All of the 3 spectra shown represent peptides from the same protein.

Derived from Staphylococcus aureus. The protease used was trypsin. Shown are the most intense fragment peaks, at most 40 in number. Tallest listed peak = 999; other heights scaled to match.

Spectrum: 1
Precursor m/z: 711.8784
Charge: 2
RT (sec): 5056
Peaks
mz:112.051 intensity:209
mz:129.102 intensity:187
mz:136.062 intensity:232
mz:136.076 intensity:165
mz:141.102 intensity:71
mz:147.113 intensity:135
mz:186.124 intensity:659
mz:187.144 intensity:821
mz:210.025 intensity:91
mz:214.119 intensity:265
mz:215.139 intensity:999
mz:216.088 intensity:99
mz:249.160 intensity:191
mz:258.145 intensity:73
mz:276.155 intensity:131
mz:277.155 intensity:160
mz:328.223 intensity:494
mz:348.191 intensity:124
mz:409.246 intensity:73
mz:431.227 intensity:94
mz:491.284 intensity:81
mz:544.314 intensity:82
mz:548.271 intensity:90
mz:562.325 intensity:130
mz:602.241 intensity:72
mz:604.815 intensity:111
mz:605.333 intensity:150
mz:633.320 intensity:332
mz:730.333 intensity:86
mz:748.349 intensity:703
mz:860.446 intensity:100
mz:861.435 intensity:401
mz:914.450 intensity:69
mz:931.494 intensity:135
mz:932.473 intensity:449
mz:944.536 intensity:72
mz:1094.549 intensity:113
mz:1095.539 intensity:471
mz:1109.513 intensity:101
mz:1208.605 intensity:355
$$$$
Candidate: TLLYAIN[Deamidated]GGKDEK (99%)
Fragment matches:
215.14	b2
187.14	a2
748.35	y7
186.12	internal-GK
328.22	b3
1095.54	y10
932.47	y9
861.44	y8
1208.61	y11
633.32	y6
249.16	internal-LY-28
129.10	y1-18
136.08	imm Y
277.16	internal-LY
147.11	y1
276.16	y2
562.33	b5
348.19	internal-LYA
604.82	y11(2+)
431.23	y8(2+)
548.27	y10(2+)
730.33	y7-18
544.31	b5-18
491.28	b4
258.15	y2-18
914.45	y9-18

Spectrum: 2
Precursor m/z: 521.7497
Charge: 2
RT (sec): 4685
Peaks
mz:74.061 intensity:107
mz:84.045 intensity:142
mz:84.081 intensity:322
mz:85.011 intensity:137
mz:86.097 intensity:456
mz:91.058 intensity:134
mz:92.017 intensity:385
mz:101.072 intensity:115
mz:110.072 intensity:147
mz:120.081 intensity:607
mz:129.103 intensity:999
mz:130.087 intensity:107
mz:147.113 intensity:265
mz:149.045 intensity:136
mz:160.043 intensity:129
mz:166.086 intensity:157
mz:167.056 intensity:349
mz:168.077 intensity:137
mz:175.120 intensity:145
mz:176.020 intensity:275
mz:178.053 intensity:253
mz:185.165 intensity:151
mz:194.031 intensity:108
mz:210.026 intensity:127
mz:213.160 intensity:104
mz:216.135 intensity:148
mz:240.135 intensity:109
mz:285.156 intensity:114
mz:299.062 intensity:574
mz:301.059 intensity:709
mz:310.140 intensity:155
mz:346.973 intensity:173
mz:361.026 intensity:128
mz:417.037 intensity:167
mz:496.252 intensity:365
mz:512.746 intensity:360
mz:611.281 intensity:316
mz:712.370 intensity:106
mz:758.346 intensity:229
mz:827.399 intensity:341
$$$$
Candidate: QGVFDAYSR (98%)
Fragment matches:
120.08	imm F
496.25	y4
512.75	prec-18(2+)
611.28	y5
758.35	y6
175.12	y1
84.05	imm Q-17
168.08	b2-18
101.07	a1
285.16	b3

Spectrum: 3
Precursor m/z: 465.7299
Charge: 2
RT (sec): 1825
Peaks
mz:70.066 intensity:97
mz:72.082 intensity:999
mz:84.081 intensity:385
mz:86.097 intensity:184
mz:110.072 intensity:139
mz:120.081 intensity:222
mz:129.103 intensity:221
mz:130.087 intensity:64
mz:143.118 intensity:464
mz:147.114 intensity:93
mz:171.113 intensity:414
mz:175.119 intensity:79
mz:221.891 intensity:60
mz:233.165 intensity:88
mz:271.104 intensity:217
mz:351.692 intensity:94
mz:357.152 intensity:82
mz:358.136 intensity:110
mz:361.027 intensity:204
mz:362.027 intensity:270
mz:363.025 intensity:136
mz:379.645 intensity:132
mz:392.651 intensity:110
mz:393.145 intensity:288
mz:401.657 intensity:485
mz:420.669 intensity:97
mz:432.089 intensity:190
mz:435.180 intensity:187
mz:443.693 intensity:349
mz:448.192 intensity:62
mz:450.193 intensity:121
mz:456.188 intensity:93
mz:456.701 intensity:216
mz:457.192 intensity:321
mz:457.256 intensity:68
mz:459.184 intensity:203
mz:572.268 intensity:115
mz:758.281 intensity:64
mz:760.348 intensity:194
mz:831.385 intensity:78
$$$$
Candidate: VASTITSHD (99%)
Fragment matches:
72.08	imm V
143.12	a2
171.11	b2
271.10	y2
459.18	y4
760.35	y7
86.10	imm L/I
110.07	imm H
572.27	y5
358.14	y3
831.39	y8

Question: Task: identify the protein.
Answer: Formate acetyltransferase (pflB, Q99WZ7).

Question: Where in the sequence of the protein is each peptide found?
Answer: VASTITSHD (78-86), QGVFDAYSR (147-155), TLLYAINGGKDEK (436-448).

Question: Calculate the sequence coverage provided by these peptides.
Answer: 31 out of 749 residues (4%).